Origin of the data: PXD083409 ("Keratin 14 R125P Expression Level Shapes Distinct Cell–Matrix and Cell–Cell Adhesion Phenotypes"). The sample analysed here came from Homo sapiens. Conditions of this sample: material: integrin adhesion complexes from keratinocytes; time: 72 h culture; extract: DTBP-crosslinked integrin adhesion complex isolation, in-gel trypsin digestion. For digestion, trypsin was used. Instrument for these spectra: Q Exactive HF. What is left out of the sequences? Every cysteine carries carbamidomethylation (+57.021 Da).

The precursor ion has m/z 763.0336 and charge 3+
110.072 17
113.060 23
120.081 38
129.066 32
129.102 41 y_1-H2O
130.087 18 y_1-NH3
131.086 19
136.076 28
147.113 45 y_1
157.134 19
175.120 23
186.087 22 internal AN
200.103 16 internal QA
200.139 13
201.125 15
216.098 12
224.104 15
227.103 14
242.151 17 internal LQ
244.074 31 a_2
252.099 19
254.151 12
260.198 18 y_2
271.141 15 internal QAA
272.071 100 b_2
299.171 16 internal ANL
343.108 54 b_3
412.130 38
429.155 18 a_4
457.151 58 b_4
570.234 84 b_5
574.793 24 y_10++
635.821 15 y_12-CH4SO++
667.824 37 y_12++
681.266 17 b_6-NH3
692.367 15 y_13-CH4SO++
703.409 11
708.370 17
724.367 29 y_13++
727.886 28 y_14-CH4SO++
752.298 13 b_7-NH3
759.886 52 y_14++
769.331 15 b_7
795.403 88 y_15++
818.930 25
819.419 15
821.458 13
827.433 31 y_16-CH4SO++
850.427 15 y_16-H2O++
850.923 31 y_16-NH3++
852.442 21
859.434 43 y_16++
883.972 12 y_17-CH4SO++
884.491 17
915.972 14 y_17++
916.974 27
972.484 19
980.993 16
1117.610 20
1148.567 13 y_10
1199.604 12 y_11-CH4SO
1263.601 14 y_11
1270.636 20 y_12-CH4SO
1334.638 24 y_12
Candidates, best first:
  (pyro)-QCANLQAAIADAEQRGEM(ox)ALK, probability 0.99
Chemical formula: C93H155N29O34S2
Monoisotopic mass: 2286.0733 Da
Intensity explained: 68%
Bonds covered: 12 of 20
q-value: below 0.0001
Observed mass: 2286.079 Da